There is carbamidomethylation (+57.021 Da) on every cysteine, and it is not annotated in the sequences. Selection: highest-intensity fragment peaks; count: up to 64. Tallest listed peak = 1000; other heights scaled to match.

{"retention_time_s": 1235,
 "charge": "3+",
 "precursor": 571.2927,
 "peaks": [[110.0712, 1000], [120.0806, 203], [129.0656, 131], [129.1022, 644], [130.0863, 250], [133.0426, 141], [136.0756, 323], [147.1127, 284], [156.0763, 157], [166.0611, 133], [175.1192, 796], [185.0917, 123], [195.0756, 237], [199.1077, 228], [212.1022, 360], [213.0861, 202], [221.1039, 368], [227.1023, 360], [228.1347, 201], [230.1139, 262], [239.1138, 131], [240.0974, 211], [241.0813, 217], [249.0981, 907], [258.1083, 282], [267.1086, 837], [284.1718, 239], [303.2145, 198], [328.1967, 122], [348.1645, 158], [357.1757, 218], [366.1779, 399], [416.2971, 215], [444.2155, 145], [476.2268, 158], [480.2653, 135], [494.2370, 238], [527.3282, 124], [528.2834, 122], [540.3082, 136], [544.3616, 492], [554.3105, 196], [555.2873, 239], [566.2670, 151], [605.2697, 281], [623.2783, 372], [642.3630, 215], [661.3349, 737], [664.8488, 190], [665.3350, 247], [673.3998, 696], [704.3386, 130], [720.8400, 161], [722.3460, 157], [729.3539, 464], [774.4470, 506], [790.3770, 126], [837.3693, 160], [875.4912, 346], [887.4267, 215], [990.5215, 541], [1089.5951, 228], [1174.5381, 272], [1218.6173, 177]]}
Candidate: EHVQEVDTTEQLKR
Match confidence: very high
Modifications: none
Molecular formula: C71H118N22O27
Precursor mass error: +1.5 ppm
Explained intensity: 57%
Cleavages seen: 12 of 13
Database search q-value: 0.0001
Protein: Myelin regulatory factor (MYRF, Q9Y2G1)
Precursor neutral mass: 1710.856 Da
Marked peaks: Imm-H = 110.0712; y(1) = 175.1192; int VQ = 228.1347; int QE-CO = 230.1139; a(2) = 239.1138; int QE-H2O = 240.0974; b(2)-H2O = 249.0981; int QE = 258.1083; b(2) = 267.1086; y(2) = 303.2145; y(5)-H2O++ = 328.1967; b(3)-H2O = 348.1645; int VQE = 357.1757; b(3) = 366.1779; y(3) = 416.2971; b(4)-H2O = 476.2268; b(4) = 494.2370; y(4)-NH3 = 527.3282; y(4) = 544.3616; b(5)-H2O = 605.2697; b(5) = 623.2783; y(11)-H2O++ = 664.8488; y(11)-NH3++ = 665.3350; y(5) = 673.3998; b(6)-H2O = 704.3386; b(6) = 722.3460; y(6) = 774.4470; b(7) = 837.3693; y(7) = 875.4912; y(8) = 990.5215; y(9) = 1089.5951

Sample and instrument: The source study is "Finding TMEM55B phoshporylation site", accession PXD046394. Species of origin: Homo sapiens. The study asks how the lysosomal protein TMEM55B responds to oxidative stress, including its interactors, phosphorylation and ubiquitination. GFP-tagged wild-type TMEM55B was pulled down from U2OS cells treated with or without sodium arsenite, and the bound proteins were identified by mass spectrometry. Experimental condition: strain: U2OS; material: cells; genotype: TMEM55B wild type-GFP expression (adenovirus); extract: GFP pull-down, gel band, chymotrypsin digest. The peptide ions were fragmented by HCD; the mass spectrometer was Orbitrap Fusion Lumos.